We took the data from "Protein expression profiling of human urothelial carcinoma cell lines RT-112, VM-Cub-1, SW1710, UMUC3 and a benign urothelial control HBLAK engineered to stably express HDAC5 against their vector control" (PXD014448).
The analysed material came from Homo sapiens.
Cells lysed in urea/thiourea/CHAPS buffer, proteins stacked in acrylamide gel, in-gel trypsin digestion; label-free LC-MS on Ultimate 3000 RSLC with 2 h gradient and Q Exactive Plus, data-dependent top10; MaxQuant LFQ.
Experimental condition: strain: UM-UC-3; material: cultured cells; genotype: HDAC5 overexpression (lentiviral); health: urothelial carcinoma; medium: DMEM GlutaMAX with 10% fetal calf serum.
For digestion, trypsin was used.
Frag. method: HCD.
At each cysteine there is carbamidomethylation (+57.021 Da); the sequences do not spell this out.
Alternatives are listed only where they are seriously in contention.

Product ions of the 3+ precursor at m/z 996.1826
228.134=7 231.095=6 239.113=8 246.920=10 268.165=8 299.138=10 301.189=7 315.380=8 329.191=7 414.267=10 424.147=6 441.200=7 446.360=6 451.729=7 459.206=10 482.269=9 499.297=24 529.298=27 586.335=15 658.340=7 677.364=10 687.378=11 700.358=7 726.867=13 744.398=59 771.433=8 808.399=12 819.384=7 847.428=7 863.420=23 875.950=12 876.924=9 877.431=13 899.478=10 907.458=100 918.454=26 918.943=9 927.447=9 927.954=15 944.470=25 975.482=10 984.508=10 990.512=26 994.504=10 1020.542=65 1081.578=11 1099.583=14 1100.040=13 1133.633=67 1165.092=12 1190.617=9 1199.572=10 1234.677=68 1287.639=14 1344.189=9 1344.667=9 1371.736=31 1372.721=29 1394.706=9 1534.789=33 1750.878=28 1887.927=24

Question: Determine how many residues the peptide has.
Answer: It contains 26 residues.

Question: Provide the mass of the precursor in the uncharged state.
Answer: 2985.526 Da, i.e. (m/z − 1.00728) × 3.

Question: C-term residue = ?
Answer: Arginine [R].

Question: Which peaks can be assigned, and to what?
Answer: 907.458 (y8); 1234.677 (y11); 1133.633 (y10); 1020.542 (y9); 744.398 (y7); 1534.789 (y13); 1371.736 (y12); 1750.878 (y15); 529.298 (b5); 990.512 (precursor-NH3 3+); 918.454 (b16-H2O 2+); 944.470 (y16 2+); 499.297 (y4); 1887.927 (y16); 586.335 (y5); 927.954 (b16 2+ M+1); 1099.583 (b10); 726.867 (b13 2+); 1100.040 (y19-NH3 2+); 877.431 (b15 2+ M+1); 875.950 (y15 2+); 1165.092 (y20 2+); 808.399 (b14 2+); 1081.578 (b10-H2O); 687.378 (y6); 975.482 (b17-NH3 2+); 677.364 (y12-H2O 2+); 899.478 (b8); 414.267 (b4); 459.206 (internal TLDE); 876.924 (b15 2+); 927.447 (b16 2+); 918.943 (b16-NH3 2+); 482.269 (y4-NH3); 771.433 (b7); 239.113 (internal HT); 658.340 (b6); 228.134 (internal LN); 301.189 (b3)

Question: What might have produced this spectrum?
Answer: KATLDEIQTVHSEYHTLLYGTSPLNR, probability 99%